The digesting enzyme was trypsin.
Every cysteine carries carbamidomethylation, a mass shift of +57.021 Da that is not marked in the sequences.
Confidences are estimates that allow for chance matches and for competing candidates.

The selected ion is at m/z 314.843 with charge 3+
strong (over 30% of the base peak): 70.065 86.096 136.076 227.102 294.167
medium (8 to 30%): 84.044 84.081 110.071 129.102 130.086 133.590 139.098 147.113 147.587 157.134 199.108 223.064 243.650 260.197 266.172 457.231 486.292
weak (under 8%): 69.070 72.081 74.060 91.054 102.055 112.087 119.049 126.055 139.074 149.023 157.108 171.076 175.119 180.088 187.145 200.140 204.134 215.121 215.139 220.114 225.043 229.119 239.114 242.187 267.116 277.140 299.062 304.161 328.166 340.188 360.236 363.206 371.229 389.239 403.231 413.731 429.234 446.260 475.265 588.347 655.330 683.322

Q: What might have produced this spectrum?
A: RHYPEIK, confident, 98%

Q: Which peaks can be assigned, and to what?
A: 136.076 = imm(Y) | 86.096 = imm(L/I) | 294.167 = b2 | 70.065 = imm(P) | 227.102 = int. PE | 84.081 = imm(K-NH3) | 129.102 = y1-H2O | 147.113 = y1 | 260.197 = y2 | 130.086 = y1-NH3 | 147.587 = b2++ | 110.071 = imm(H) | 486.292 = y4 | 457.231 = b3 | 199.108 = int. PE-CO | 266.172 = a2 | 243.650 = y4++ | 84.044 = imm(E-H2O) | 277.140 = b2-NH3 | 112.087 = imm(R-NH3) | 371.229 = y3-H2O | 229.119 = b3++ | 429.234 = a3 | 74.060 = y1++ | 340.188 = int. PEI | 139.074 = b2-NH3++ | 683.322 = b5 | 220.114 = b3-H2O++ | 102.055 = imm(E) | 655.330 = a5 | 242.187 = y2-H2O | 389.239 = y3

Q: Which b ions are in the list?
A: b2, b3 and b5.

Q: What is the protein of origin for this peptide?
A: Bifunctional enzyme IspD/IspF (ispDF, O25664, Helicobacter pylori), residues 96 to 102.

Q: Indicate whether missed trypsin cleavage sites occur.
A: Cleavage was missed after R1, for a total of 1.

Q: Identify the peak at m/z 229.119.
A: It is b3++ at m/z 229.119: the first 3 residues (RHY), charge 2+.